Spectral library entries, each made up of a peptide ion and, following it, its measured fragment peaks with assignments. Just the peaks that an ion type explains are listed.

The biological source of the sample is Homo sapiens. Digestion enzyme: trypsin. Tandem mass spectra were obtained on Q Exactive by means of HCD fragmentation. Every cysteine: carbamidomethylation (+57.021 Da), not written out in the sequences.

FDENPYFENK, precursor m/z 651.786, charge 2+
#1 102.056	120 imm. E
#2 120.081	1000 imm. F
#3 129.103	452 y1-H2O+
#4 130.087	106 y1-NH3+
#5 136.076	110 imm. Y
#6 147.113	158 y1+
#7 216.099	24 internal EN-CO
#8 226.084	69 internal EN-H2O
#9 235.108	191 a2+
#10 244.094	46 internal EN
#11 244.130	55 y2-NH3+
#12 245.076	69 internal DE
#13 261.156	127 y2+
#14 263.103	267 b2+
#15 277.120	35 internal FE
#16 359.121	59 internal DEN
#17 372.189	73 y3-H2O+
#18 390.198	52 y3+
#19 392.145	69 b3+
#20 399.190	68 y6++
#21 408.193	52 internal PYF
#22 537.271	143 y4+
#23 700.331	57 y5+
#24 780.357	47 y6-NH3+
#25 797.384	293 y6+
#26 911.423	53 y7+
#27 1040.471	39 y8+
Posterior probability: 99%

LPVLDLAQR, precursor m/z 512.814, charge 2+
#1 112.088	45 imm. R-NH3
#2 158.093	40 y1-NH3+
#3 169.134	638 internal PV-CO
#4 175.120	332 y1+
#5 183.150	298 a2+
#6 197.129	410 internal PV
#7 211.145	263 b2+
#8 303.180	41 y2+
#9 310.214	151 b3+
#10 374.214	45 y3+
#11 456.268	311 y8++
#12 487.300	484 y4+
#13 602.328	477 y5+
#14 715.411	1000 y6+
#15 814.478	507 y7+
#16 911.535	198 y8+
Posterior probability: 99%

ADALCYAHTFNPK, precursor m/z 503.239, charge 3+
#1 110.072	413 imm. H
#2 120.081	269 imm. F
#3 129.103	945 y1-H2O+
#4 130.087	1000 y1-NH3+
#5 133.044	381 imm. C(cam)
#6 136.076	868 imm. Y
#7 147.113	766 y1+
#8 159.077	533 a2+
#9 187.072	570 b2+
#10 226.156	102 y2-H2O+
#11 244.166	485 y2+
#12 258.110	201 b3+
#13 358.211	83 y3+
#14 569.264	284 y9++
#15 606.328	264 y5+
#16 743.388	221 y6+
#17 814.419	311 y7+
#18 977.477	242 y8+
Posterior probability: 99%

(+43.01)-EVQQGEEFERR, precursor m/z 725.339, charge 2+
#1 101.072	91 imm. Q
#2 102.055	75 imm. E
#3 112.088	49 imm. R-NH3
#4 120.081	49 imm. F
#5 145.061	62 a1+
#6 173.056	238 b1+
#7 175.119	257 y1+
#8 187.071	29 internal GE
#9 228.135	78 internal VQ
#10 257.125	53 internal QQ
#11 272.125	116 b2+
#12 313.210	34 y2-H2O+
#13 314.192	43 y2-NH3+
#14 331.221	177 y2+
#15 356.194	25 internal VQQ
#16 368.692	50 y5++
#17 383.157	41 b3-NH3+
#18 400.185	33 b3+
#19 443.237	26 y3-NH3+
#20 461.722	26 y7++
#21 525.753	49 y8++
#22 581.269	78 y9-NH3++
#23 589.781	69 y9++
#24 590.300	63 y4-NH3+
#25 607.331	56 y4+
#26 639.318	268 y10++
#27 716.337	36 precursor-H2O++
#28 716.828	1000 precursor-NH3++
#29 719.351	50 y5-NH3+
#30 736.374	40 y5+
#31 848.398	27 y6-NH3+
#32 905.413	158 y7-NH3+
#33 922.446	52 y7+
#34 1033.470	99 y8-NH3+
#35 1161.524	55 y9-NH3+
#36 1275.564	35 b10+
Posterior probability: 90%

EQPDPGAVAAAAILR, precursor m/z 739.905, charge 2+
#1 101.071	208 imm. Q
#2 102.056	126 a1+
#3 175.120	384 y1+
#4 226.117	478 internal PGA
#5 228.134	59 internal GAV
#6 240.098	289 b2-H2O+
#7 258.109	227 b2+
#8 325.189	228 internal PGAV
#9 505.311	604 y11++
#10 614.398	242 y6+
#11 685.436	594 y7+
#12 784.515	384 y8+
#13 855.548	78 y9+
#14 912.563	294 y10+
#15 1009.619	1000 y11+
#16 1221.693	311 y13+
Posterior probability: 99%